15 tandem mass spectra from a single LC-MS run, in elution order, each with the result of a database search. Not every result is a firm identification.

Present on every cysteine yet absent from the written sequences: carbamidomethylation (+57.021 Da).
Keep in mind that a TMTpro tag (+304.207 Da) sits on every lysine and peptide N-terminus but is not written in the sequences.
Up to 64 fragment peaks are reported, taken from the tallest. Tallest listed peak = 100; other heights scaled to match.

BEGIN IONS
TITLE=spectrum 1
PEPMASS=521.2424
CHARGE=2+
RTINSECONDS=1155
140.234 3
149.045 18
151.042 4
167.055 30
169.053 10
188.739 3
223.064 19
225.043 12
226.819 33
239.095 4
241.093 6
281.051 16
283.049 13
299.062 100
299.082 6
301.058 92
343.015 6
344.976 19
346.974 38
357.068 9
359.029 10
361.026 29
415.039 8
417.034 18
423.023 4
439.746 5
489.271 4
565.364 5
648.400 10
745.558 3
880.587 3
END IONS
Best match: no peptide assigned
Neutral mass: 1040.470 Da

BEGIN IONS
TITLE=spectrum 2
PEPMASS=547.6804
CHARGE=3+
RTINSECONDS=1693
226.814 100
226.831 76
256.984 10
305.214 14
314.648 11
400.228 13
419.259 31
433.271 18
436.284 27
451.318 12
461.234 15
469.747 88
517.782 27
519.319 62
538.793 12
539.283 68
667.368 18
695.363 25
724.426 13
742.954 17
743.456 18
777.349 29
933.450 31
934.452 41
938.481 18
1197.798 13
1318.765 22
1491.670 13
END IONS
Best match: unidentified
Neutral mass: 1640.019 Da

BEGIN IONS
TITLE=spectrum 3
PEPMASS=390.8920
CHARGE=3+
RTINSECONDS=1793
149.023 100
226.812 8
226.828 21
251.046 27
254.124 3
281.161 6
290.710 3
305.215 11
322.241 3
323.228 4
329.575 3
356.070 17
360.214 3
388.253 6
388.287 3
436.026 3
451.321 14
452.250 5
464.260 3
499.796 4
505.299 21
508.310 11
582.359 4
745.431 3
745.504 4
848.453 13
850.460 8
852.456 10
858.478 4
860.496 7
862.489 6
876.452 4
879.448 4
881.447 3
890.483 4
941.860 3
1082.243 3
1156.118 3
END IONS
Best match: unknown
Neutral mass: 1169.654 Da

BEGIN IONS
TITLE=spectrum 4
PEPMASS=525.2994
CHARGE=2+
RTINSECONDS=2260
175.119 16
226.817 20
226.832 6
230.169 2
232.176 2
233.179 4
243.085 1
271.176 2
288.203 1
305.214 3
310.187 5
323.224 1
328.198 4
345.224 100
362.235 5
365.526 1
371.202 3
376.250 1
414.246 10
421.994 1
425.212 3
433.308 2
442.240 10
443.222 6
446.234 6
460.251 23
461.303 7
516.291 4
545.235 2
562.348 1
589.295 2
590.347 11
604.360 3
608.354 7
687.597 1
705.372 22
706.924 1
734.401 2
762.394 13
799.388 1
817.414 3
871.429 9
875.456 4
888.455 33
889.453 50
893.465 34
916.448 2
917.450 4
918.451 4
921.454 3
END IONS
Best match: ADVDGLR, probability 0.75
Neutral mass: 1048.584 Da
Labelled peaks: y(1) +R at 175.119, y(2) +L at 288.203, y(3) +G at 345.224, y(4) +D at 460.251, b(1) +A at 376.250, b(3) +DV at 590.347, b(4) +D at 705.372, b(5) +G at 762.394, y(2)-NH3 at 271.176, y(3)-NH3 at 328.198, y(4)-H2O at 442.240, y(4)-NH3 at 443.222, a(3) at 562.348, a(5) at 734.401, p-H2O++ at 516.291, whole tag at 305.214

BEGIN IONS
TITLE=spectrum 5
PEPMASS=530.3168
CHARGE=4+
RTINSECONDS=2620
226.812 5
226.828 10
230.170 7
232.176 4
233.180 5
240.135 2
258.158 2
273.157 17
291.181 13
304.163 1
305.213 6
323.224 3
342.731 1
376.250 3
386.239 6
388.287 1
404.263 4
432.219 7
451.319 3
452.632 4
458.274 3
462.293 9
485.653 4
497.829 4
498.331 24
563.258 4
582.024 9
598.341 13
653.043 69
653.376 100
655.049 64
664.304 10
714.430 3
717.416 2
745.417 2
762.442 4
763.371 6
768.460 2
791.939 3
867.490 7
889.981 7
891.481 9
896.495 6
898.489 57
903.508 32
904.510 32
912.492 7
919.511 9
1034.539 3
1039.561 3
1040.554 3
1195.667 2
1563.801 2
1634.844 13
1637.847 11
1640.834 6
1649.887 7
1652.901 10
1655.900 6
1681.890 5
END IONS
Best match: AKDKVTMGAER, probability 0.90
Mods: only the fixed ones
Calculated monoisotopic mass: 2117.2448 Da
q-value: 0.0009
Protein match: ATP-dependent zinc metalloprotease FtsH 1 (ftsH1, Q6MLS7)
Protein's organism: Bdellovibrio bacteriovorus
Neutral mass: 2117.238 Da
Labelled peaks: y(2) +ER at 304.163, y(4) +GA at 432.219, y(5) +M at 563.258, y(6) +T at 664.304, y(7) +V at 763.371, y(8) +K at 1195.667, y(8)++ at 598.341, b(1) +A at 376.250, b(3)++ +KD at 462.293, b(4)+++ +K at 452.632, b(5)+++ +V at 485.653, b(8)+++ +TMG at 582.024, whole tag at 305.213

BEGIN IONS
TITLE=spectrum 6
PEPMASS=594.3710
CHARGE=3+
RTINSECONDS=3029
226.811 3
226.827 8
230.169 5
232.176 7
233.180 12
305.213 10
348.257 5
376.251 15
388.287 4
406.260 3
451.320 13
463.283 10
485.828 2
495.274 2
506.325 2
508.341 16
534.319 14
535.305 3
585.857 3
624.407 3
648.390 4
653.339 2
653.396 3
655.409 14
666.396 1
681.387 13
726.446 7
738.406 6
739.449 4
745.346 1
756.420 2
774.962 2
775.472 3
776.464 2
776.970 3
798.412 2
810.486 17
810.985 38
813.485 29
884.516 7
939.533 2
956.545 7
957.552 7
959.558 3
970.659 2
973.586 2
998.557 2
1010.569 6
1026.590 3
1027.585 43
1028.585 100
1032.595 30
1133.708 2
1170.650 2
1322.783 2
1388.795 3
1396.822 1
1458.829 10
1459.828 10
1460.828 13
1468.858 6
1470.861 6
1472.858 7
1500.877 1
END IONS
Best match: TELYSKK, probability 0.90
Mods: only the fixed ones
Calculated monoisotopic mass: 1780.0916 Da
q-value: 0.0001
Protein match: cytochrome-c oxidase (fixN, Q6MK05)
Protein's organism: Bdellovibrio bacteriovorus
Neutral mass: 1780.091 Da
Labelled peaks: y(1) +K at 451.320, y(3) +SK at 970.659, y(3)++ at 485.828, y(4) +Y at 1133.708, b(1) +T at 406.260, b(2) +E at 535.305, b(3) +L at 648.390, whole tag at 305.213

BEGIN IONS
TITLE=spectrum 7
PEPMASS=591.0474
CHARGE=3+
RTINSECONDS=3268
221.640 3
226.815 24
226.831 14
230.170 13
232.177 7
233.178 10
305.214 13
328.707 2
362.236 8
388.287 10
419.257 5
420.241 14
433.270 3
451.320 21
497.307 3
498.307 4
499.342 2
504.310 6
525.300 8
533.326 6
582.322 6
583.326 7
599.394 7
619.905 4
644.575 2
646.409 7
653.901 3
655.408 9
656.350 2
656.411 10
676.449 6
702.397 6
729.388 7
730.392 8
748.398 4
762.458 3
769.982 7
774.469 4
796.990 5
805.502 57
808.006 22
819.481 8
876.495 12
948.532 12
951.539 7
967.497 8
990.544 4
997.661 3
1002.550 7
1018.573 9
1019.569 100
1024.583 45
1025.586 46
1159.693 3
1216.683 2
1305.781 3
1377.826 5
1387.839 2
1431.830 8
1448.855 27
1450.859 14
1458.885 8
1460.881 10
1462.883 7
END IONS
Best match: DILQNKK, probability 0.90
Mods: only the fixed ones
Calculated monoisotopic mass: 1770.1185 Da
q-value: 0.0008
Protein match: Uncharacterized protein (Bd0857, Q6MPJ6)
Protein's organism: Bdellovibrio bacteriovorus
Neutral mass: 1770.120 Da
Labelled peaks: y(1) +K at 451.320, y(3) +NK at 997.661, y(5)++ +LQ at 619.905, y(6)++ +I at 676.449, b(1) +D at 420.241, b(2) +I at 533.326, b(3) +L at 646.409, b(4) +Q at 774.469, whole tag at 305.214

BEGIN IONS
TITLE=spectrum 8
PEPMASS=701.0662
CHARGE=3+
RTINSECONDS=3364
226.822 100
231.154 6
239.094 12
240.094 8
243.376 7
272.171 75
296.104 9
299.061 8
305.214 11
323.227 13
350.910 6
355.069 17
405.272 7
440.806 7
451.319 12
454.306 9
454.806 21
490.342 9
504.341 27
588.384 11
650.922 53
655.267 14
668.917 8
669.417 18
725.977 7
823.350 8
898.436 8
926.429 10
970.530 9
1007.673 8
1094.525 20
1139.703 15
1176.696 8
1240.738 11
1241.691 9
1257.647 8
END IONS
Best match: unassigned
Neutral mass: 2100.177 Da

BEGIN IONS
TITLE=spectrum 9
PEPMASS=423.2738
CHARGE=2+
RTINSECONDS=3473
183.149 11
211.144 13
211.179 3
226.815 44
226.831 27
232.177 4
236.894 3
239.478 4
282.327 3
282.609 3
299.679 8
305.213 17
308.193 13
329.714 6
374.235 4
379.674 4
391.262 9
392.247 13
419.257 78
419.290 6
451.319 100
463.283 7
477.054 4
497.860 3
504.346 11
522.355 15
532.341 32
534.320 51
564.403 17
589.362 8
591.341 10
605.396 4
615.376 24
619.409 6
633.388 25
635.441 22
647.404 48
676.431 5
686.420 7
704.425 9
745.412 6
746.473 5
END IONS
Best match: no reliable match
Neutral mass: 844.533 Da

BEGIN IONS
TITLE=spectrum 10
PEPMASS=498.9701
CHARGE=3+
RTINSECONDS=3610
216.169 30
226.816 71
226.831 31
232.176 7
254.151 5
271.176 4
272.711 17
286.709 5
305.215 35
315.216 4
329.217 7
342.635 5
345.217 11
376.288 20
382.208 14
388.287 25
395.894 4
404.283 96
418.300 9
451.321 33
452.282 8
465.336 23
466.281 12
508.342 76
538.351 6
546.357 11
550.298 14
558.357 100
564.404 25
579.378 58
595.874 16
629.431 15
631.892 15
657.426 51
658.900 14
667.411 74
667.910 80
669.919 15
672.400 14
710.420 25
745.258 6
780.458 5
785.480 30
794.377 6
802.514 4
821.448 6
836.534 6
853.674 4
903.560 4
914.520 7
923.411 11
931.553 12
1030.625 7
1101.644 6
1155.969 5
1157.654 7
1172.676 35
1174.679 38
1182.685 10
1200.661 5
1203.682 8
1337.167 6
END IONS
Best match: VPGVQMAGK, probability 0.99
Mods: only the fixed ones
Calculated monoisotopic mass: 1493.8885 Da
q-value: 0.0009
Protein match: Penicillin-binding protein (Bd2460, Q6MKD9)
Protein's organism: Bdellovibrio bacteriovorus
Neutral mass: 1493.888 Da
Labelled peaks: y(1) +K at 451.321, y(2) +G at 508.342, y(3) +A at 579.378, y(4) +M at 710.420, b(1) +V at 404.283, b(3) +PG at 558.357, b(4) +V at 657.426, b(5) +Q at 785.480, y(5)-NH3 at 821.448, a(1) at 376.288, a(4) at 629.431, internal-PGV at 254.151, internal-PGVQ at 382.208, whole tag at 305.215

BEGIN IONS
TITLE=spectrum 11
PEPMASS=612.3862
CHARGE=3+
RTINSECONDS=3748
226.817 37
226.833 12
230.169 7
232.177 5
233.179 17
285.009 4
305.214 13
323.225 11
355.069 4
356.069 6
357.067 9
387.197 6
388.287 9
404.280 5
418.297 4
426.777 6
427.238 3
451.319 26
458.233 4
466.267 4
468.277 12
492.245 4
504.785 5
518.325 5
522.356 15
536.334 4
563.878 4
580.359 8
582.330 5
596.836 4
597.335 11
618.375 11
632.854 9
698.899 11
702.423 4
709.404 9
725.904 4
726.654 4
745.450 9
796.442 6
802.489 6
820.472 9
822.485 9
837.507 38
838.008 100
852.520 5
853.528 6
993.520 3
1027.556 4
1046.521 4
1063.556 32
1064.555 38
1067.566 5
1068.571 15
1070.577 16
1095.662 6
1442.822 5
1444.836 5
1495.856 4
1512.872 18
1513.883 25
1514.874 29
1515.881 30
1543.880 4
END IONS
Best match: YLKLEEK, probability 0.80
Neutral mass: 1834.137 Da
Labelled peaks: y(1) +K at 451.319, y(2) +E at 580.359, y(3) +E at 709.404, y(4) +L at 822.485, b(1) +Y at 468.277, b(4)++ +LKL at 563.878, whole tag at 305.214

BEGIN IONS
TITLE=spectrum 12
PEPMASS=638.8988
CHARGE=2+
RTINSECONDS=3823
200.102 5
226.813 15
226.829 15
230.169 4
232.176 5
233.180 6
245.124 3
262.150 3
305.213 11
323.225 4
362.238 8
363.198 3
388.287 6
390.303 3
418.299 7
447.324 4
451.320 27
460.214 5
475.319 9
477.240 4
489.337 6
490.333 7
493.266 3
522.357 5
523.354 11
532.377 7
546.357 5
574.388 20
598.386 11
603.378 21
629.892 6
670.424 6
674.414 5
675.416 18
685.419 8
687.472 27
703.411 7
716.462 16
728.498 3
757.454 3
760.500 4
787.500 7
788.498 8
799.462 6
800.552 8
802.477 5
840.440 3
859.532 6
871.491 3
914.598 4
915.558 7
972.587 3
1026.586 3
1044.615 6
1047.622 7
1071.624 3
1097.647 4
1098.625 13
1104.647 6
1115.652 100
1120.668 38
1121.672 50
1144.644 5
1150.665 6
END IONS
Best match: GIVLINTSR, probability 0.99
Mods: only the fixed ones
Calculated monoisotopic mass: 1275.7835 Da
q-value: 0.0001
Neutral mass: 1275.783 Da
Labelled peaks: y(2) +SR at 262.150, y(3) +T at 363.198, y(4) +N at 477.240, y(6) +LI at 703.411, y(7) +V at 802.477, y(8) +I at 915.558, b(1) +G at 362.238, b(2) +I at 475.319, b(3) +V at 574.388, b(4) +L at 687.472, b(5) +I at 800.552, b(6) +N at 914.598, y(2)-NH3 at 245.124, y(4)-NH3 at 460.214, a(2) at 447.324, p-H2O++ at 629.892, whole tag at 305.213

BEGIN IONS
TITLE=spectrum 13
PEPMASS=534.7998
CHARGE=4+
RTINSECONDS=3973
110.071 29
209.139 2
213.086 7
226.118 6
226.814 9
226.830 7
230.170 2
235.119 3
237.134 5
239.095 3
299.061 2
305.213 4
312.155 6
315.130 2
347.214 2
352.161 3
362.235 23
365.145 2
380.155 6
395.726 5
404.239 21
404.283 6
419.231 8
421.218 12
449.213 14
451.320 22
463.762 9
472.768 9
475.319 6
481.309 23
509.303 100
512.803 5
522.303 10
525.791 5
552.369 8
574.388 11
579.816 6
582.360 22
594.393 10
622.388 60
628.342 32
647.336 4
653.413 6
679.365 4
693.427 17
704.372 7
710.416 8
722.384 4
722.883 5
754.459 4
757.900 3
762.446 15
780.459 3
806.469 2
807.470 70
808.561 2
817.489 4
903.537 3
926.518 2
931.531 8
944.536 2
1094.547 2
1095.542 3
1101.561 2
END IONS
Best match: GFLASTPDVHPQMK, probability 0.99
Mods: only the fixed ones
Calculated monoisotopic mass: 2135.1694 Da
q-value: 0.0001
Protein match: Acyl-coenzyme A dehydrogenase (Bd2174, Q6ML47)
Protein's organism: Bdellovibrio bacteriovorus
Neutral mass: 2135.170 Da
Labelled peaks: y(1) +K at 451.320, y(2) +M at 582.360, y(3) +Q at 710.416, y(4) +P at 807.470, y(4)++ at 404.239, y(5) +H at 944.536, y(5)++ at 472.768, y(6)++ +V at 522.303, y(7)++ +D at 579.816, y(8)++ +P at 628.342, y(8)+++ at 419.231, y(10)++ +ST at 722.384, y(11)++ +A at 757.900, b(1) +G at 362.235, b(2) +F at 509.303, b(3) +L at 622.388, b(4) +A at 693.427, b(5) +S at 780.459, y(4)-NH3++ at 395.726, b(5)-H2O at 762.446, a(2) at 481.309, a(3) at 594.393, internal-VH-CO at 209.139, internal-PD at 213.086, internal-PQ at 226.118, internal-HP at 235.119, internal-VH at 237.134, internal-PDV at 312.155, internal-DVH at 352.161, internal-PDVH at 449.213, Imm-H at 110.071, whole tag at 305.213, y(10)++ isotope at 722.883

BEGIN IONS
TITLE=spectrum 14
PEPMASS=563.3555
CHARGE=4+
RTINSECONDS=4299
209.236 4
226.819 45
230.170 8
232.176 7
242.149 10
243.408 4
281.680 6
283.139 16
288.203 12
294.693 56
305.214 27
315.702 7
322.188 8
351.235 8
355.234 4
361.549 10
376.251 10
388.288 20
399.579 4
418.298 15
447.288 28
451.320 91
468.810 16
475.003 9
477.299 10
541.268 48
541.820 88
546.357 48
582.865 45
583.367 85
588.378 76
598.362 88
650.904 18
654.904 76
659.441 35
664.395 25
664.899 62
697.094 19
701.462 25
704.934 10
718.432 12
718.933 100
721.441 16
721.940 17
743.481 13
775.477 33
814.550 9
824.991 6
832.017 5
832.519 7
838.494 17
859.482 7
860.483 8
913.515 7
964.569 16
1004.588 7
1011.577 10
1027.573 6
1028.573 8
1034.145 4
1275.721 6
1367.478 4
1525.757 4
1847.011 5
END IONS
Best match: SEKEIIQILHK, probability 0.99
Mods: only the fixed ones
Calculated monoisotopic mass: 2249.3929 Da
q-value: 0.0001
Protein match: Macrolide export ATP-binding/permease protein MacB (macB, Q6MPX9)
Protein's organism: Bdellovibrio bacteriovorus
Neutral mass: 2249.393 Da
Labelled peaks: y(1) +K at 451.320, y(2) +H at 588.378, y(2)++ at 294.693, y(3) +L at 701.462, y(3)++ at 351.235, y(4) +I at 814.550, b(3)++ +SEK at 477.299, b(4)++ +E at 541.820, b(5)++ +I at 598.362, b(6)++ +I at 654.904, b(7)++ +Q at 718.933, b(8)++ +I at 775.477, b(9)++ +L at 832.017, internal-IQ at 242.149, internal-IIQ at 355.234, whole tag at 305.214, b(9)++ isotope at 832.519

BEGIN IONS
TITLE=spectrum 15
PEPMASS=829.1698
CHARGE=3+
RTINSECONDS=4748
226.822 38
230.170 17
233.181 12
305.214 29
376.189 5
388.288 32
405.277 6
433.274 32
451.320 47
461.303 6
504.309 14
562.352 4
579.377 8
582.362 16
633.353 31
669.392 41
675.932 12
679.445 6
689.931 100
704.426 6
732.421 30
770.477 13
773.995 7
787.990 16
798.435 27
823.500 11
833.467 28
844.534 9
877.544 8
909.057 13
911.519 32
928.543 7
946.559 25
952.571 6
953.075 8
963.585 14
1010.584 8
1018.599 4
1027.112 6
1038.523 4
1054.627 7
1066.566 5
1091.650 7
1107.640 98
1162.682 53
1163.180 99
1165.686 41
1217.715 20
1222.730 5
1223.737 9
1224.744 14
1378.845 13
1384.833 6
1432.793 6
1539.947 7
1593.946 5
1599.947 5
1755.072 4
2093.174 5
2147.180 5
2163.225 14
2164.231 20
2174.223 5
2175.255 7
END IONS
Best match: QAEVTLKPVLESMK, probability 0.99
Mods: only the fixed ones
Calculated monoisotopic mass: 2484.4807 Da
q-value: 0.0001
Protein match: Chaperone protein HtpG (htpG, P61184)
Protein's organism: Bdellovibrio bacteriovorus
Neutral mass: 2484.488 Da
Labelled peaks: y(1) +K at 451.320, y(2) +M at 582.362, y(3) +S at 669.392, y(4) +E at 798.435, y(5) +L at 911.519, y(6) +V at 1010.584, y(7) +P at 1107.640, y(8) +K at 1539.947, y(8)++ at 770.477, y(10)++ +TL at 877.544, y(13)++ +AEV at 1027.112, b(1) +Q at 433.274, b(2) +A at 504.309, b(3) +E at 633.353, b(4) +V at 732.421, b(5) +T at 833.467, b(6) +L at 946.559, b(7) +K at 1378.845, b(7)++ at 689.931, b(9)++ +PV at 787.990, b(10)++ +L at 844.534, b(11)++ +E at 909.057, b(12)++ +S at 952.571, y(13)-NH3++ at 1018.599, b(6)-H2O at 928.543, a(1) at 405.277, a(4) at 704.426, p-NH3+++ at 823.500, whole tag at 305.214, b(12)++ isotope at 953.075

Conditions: organism=Bdellovibrio bacteriovorus HD100. Experimental condition: strain: HD100 and K-12 MG1655; material: cell pellet; genotype: wild type; medium: Ca/HEPES buffer. Enzymatic digestion was performed using trypsin. What were the spectra measured on? Orbitrap Fusion Lumos.